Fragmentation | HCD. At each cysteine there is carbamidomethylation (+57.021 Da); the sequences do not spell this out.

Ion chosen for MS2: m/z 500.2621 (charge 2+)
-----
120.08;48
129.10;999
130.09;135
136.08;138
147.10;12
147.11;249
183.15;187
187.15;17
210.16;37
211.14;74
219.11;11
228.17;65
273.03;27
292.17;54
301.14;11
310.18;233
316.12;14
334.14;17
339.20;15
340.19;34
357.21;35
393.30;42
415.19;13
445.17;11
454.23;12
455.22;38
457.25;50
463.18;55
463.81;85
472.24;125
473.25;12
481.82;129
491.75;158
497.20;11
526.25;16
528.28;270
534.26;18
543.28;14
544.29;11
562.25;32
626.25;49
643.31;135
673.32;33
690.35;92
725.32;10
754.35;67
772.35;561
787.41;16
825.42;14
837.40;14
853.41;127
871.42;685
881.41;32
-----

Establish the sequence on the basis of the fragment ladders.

The uncharged mass of the precursor at m/z 500.2621 (2+) is 998.510 Da.

y series, read from the C-terminus, beginning at water plus a proton (19.018):
y1 147.11: +128.09 = K
y2 310.18: +163.07 = Y
y3 457.25: +147.07 = F
y4 528.28: +71.03 = A
y5 643.31: +115.03 = D
y6 772.35: +129.04 = E
y7 871.42: +99.07 = V
Step from the last y ion to MH+: 128.10 = K

b-ion ladder, read starting at the N-terminus, from a single proton (1.007):
b2 228.17: +227.16 = a gap that fits K + V (order open)
b3 357.21: +129.04 = E
b4 472.24: +115.03 = D
b5 543.28: +71.04 = A
b6 690.35: +147.07 = F
b7 853.41: +163.06 = Y
Beyond the last b ion, up to the whole peptide (MH+, less water): 128.10 = K

Result: KVEDAFYK, 998.507 Da (calculated).

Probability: 99%
Peak assignments:
147.11: y1
310.18: y2
457.25: y3
528.28: y4
643.31: y5
772.35: y6
871.42: y7
228.17: b2
357.21: b3
472.24: b4
543.28: b5
690.35: b6
853.41: b7
129.10: y1-18
130.09: y1-17
292.17: y2-18
754.35: y6-18
210.16: b2-18
211.14: b2-17
339.20: b3-18
340.19: b3-17
454.23: b4-18
455.22: b4-17
526.25: b5-17
673.32: b6-17
825.42: a7
491.75: precursor-17(2+)
219.11: internal-AF
316.12: internal-EDA
334.14: internal-DAF
463.18: internal-EDAF
497.20: internal-DAFY
120.08: immonium F
136.08: immonium Y